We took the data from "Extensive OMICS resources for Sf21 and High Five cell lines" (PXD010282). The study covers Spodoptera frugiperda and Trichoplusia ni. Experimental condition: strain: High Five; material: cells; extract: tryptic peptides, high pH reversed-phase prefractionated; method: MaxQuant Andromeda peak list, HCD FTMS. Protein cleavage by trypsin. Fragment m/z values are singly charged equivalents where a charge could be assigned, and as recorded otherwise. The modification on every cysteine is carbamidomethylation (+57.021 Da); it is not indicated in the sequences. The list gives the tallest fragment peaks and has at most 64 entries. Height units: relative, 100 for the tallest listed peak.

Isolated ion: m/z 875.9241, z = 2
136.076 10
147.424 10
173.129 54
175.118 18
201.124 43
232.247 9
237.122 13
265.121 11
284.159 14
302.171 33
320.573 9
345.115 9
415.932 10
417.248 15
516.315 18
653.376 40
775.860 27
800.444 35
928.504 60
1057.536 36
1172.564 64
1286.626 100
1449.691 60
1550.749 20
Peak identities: 175.12 [y1], 417.25 [y3], 516.32 [y4], 653.38 [y5], 800.44 [y6], 928.50 [y7], 1057.54 [y8], 1172.56 [y9], 1286.63 [y10], 1449.69 [y11], 1550.75 [y12], 775.86 [y12 2+], 201.12 [b2], 302.17 [b3], 284.16 [b3-H2O], 173.13 [a2], 237.12 [internal TY-CO], 265.12 [internal TY], 136.08 [immonium Y]
Best hit: SLTYNDEQFHVLER (0.99)
Modified residues: none | Molecular formula: C77H115N21O26 | Theoretical neutral mass: 1749.8322 Da | Precursor mass error: +0.8 ppm | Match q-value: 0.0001 | Neutral mass: 1749.834 Da | Residues the ladder does not order: S1-L2, L12-E13